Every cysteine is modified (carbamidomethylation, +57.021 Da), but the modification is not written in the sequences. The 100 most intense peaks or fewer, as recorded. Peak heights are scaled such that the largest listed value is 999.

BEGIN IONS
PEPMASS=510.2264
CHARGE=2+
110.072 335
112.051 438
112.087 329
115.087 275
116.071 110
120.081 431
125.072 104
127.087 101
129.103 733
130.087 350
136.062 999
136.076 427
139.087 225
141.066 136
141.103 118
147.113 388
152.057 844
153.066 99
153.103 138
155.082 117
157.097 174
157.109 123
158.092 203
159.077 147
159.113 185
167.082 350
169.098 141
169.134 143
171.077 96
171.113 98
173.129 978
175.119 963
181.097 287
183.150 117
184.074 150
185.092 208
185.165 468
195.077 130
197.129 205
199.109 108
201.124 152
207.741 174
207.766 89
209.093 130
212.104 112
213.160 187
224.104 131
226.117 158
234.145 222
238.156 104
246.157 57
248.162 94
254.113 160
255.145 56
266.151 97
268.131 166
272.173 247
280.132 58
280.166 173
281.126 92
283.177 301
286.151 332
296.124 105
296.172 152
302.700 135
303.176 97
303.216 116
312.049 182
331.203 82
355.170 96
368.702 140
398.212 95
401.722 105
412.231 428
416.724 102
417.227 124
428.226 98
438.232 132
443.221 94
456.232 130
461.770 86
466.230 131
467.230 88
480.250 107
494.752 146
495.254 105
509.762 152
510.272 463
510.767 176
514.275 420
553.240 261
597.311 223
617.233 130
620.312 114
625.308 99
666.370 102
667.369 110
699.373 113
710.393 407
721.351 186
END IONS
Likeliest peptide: GPGGVHY[+79.9663]PR
Confidence: probable, 90%
PTMs: phosphorylation on Y7 | Elemental formula: C42H63N14O14P | Explained intensity: 14% | Bond coverage: 4 of 8 | Protein's organism: Neurospora crassa | Order taken from the database: G1-P2, G4-Y7
Annotated peaks: 175.119 y1+ | 136.076 immonium Y | 110.072 immonium H | 112.087 immonium R-NH3 | 272.173 y2+ | 158.092 y1-NH3+ | 157.109 y1-H2O+ | 155.082 b2+ | 212.104 b3+ | 127.087 a2+ | 255.145 y2-NH3+

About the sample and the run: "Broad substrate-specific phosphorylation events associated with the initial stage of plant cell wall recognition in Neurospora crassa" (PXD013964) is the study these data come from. Source organism: Neurospora crassa. Experimental condition: strain: FGSC 2489; genotype: wild type; medium: Vogel's salts, pre-grown on 2% sucrose; treatment: D-xylose; dose: 2 mM; time: 2 minute; extract: IMAC phosphopeptide enrichment. Proteolytic enzyme: trypsin. Measurements were performed with Q Exactive as the instrument.